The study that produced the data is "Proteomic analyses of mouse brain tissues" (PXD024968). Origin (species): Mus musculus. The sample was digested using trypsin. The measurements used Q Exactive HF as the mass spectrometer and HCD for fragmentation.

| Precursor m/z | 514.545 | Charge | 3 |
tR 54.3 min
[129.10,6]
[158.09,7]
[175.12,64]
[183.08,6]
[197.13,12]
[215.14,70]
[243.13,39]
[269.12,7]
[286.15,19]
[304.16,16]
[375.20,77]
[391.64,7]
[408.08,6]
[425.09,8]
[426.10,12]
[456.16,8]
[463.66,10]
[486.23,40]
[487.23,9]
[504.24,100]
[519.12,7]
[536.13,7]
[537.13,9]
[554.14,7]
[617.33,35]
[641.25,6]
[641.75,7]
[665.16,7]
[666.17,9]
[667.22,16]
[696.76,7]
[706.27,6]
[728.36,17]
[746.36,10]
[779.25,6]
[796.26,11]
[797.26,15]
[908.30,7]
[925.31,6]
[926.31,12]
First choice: IEELEEEIEAER with an iron(III) ion in place of three protons (+52.911 Da); the site is not settled
How sure: 45%
Alternative assignments: IEELEEELEAER and an iron(III) ion in place of three protons (+52.911 Da), position not fixed by the fragments (45%)
The sequence fits with Ile and with Leu.
Fragment ions (first sequence): 175.12 = y1 +R | 304.16 = y2 +E | 375.20 = y3 +A | 504.24 = y4 +E | 617.33 = y5 +I | 746.36 = y6 +E | 243.13 = b2 +IE | 667.22 = b5 +ELE(fe) | 796.26 = b6 +E | 158.09 = y1-NH3 | 286.15 = y2-H2O | 486.23 = y4-H2O | 728.36 = y6-H2O | 641.25 = y10-H2O++ | 215.14 = a2 | 641.75 = y10-H2O++ M+1